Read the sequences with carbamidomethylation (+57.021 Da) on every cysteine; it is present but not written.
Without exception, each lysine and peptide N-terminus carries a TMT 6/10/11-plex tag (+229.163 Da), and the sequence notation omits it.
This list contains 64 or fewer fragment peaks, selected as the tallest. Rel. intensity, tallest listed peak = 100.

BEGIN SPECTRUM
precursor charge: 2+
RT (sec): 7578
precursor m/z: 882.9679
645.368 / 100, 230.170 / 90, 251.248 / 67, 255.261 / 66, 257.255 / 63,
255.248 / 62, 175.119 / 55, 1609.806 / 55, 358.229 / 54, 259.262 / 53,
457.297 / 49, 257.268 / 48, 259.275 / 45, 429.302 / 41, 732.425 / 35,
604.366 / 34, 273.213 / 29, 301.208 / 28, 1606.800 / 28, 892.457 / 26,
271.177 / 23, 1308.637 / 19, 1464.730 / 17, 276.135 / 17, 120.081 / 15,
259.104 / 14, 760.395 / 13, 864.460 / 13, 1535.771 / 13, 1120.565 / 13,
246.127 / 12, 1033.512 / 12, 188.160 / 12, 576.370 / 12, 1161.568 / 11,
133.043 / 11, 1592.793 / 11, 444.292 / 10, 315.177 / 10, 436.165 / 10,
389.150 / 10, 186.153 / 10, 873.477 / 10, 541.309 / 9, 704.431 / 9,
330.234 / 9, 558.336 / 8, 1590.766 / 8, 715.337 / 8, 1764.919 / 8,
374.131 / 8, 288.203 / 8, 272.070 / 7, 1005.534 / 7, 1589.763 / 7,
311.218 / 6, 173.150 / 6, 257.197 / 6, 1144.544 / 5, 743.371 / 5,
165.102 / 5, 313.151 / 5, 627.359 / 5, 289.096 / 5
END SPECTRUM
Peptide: AGVFQCIDSNGVIR (prob. 0.99)
Molecular formula: C73[13C]4H126N21[15N]O23S
Monoisotopic mass: 1763.9191 Da
Cleavages seen: 12 of 13
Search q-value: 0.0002
Protein's organism: Mytilus galloprovincialis
Measured neutral mass: 1763.921 Da
Assigned peaks: 645.368 y6+, 230.170 tag ion, 175.119 y1+, 358.229 b2+, 457.297 b3+, 429.302 a3+, 732.425 b5+, 604.366 b4+, 273.213 a1+, 301.208 b1+, 892.457 b6+, 271.177 y2-NH3+, 1308.637 y11+, 1464.730 y13+, 276.135 internal-FQ, 120.081 F immonium, 259.104 internal-SNG, 760.395 y7+, 864.460 a6+, 1120.565 b8+, 1033.512 y9+, 576.370 a4+, 1161.568 y10+, 133.043 C(cam) immonium, 444.292 y4+, 436.165 internal-FQC, 389.150 internal-CID, 873.477 y8+, 541.309 y5-NH3+, 704.431 a5+, 330.234 a2+, 558.336 y5+, 1764.919 parent+, 374.131 internal-DSNG, 288.203 y2+, 1005.534 b7+, 1144.544 y10-NH3+, 743.371 y7-NH3+, 627.359 y6-H2O+, 289.096 internal-QC

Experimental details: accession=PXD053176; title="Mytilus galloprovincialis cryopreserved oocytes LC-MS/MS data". Sample: Mytilus galloprovincialis. Experimental condition: material: oocytes; multiplexed conditions: seawater control, DMSO 1.5 M, ethylene glycol 1.5 M, each cryoprotectant with flash freezing or monitored slow freezing; fraction: 6. Digestion enzyme: trypsin. Instrument | LTQ Orbitrap Elite.